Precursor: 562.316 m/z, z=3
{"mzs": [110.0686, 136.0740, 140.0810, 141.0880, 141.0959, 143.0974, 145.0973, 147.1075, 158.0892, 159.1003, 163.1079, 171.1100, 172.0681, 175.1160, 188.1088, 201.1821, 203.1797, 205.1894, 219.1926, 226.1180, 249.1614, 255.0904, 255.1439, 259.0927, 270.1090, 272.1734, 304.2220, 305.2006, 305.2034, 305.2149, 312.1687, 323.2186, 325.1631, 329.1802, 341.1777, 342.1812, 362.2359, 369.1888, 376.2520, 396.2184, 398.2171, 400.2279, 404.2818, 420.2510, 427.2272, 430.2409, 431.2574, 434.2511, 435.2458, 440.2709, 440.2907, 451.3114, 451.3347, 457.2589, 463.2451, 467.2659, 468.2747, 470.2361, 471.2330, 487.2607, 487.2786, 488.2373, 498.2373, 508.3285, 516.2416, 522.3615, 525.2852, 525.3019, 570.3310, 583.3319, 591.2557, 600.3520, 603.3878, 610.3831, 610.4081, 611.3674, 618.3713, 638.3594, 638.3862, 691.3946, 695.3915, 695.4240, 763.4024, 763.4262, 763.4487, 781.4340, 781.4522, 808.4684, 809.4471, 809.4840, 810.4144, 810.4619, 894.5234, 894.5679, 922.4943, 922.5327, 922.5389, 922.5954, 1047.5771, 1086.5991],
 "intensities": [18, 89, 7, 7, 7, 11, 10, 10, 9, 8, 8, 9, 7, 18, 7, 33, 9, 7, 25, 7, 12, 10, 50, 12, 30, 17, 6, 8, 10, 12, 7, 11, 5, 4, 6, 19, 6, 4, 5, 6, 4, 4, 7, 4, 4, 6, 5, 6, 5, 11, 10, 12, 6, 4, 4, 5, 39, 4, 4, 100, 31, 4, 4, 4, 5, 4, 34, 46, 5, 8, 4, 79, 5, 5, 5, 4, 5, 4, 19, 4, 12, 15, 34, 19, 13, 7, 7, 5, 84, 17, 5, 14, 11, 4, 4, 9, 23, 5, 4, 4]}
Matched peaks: 136.0740 = imm Y, 175.1160 = y_1, 255.1439 = y_2-NH3, 272.1734 = y_2, 305.2149 = whole tag, 329.1802 = internal-IGAS, 342.1812 = y_3-NH3, 430.2409 = y_4, 468.2747 = b_1, 470.2361 = y_5-NH3, 487.2607 = y_5, 525.3019 = b_2, 600.3520 = y_6, 610.3831 = a_3, 638.3862 = b_3, 695.3915 = b_4, 763.4024 = y_7, 781.4522 = a_5, 809.4471 = b_5, 922.5327 = b_6, 1047.5771 = y_10
Peptide call: (itraq8)-YGLGNLYIGASPR
P(correct): 99%
Molecular formula: C70[13C]7H121N20[15N]O21 | Calculated monoisotopic mass: 1683.9251 Da | Bonds covered: 11 of 12 | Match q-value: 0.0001 | Order not fixed by the main ion series: A10-S11

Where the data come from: Sample organism: Arachis hypogaea. Experimental condition: run type: fraction series; material: shell; extract: high-pH reversed-phase peptide fraction; itraq channels: mixed treatment conditions. Protein cleavage by trypsin. Note that the instrument was TripleTOF 5600.